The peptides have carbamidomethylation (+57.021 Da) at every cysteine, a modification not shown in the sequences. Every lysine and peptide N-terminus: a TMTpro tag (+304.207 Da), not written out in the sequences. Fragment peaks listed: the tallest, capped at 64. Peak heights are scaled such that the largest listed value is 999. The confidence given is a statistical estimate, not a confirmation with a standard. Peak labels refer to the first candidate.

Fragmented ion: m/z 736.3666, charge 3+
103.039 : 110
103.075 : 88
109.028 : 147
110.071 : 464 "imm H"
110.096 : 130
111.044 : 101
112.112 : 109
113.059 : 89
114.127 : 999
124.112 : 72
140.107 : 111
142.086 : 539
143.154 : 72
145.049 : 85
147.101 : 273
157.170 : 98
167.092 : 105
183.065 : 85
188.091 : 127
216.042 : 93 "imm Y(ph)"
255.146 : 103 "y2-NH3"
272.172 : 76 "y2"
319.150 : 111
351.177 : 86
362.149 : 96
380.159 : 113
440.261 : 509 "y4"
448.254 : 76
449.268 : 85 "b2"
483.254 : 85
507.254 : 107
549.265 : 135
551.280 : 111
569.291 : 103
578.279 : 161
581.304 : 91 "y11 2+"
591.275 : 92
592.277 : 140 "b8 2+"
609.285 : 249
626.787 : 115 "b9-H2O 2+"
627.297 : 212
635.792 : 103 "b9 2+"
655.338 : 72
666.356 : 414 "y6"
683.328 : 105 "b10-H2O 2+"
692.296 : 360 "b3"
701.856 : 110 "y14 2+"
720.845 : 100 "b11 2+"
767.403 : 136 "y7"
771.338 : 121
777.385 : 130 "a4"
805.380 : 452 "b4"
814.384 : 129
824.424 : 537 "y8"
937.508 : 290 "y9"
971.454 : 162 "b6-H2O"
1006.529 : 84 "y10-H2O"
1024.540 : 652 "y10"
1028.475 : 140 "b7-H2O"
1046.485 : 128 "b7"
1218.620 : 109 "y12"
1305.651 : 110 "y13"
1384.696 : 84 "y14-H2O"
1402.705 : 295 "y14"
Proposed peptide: SGY[Phospho]IPSGHSLGTPEPAPR
Confidence: 99%
Chemical formula: C88[13C]7H149N24[15N]2O32P
Theoretical neutral mass: 2206.0744 Da
Precursor mass error: +1.6 ppm
Share of listed intensity explained: 53%
Protein match: Tensin-1 (TNS1, Q9HBL0)
Position in protein: 889-906

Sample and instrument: The sample derives from Homo sapiens. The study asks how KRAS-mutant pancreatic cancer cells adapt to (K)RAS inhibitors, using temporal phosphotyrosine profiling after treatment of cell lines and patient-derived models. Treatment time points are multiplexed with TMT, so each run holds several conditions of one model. Experimental condition: strain: SW1990; material: pancreatic cancer cells. The digesting enzyme was trypsin. Spectra were recorded on Orbitrap Exploris 480 using HCD fragmentation.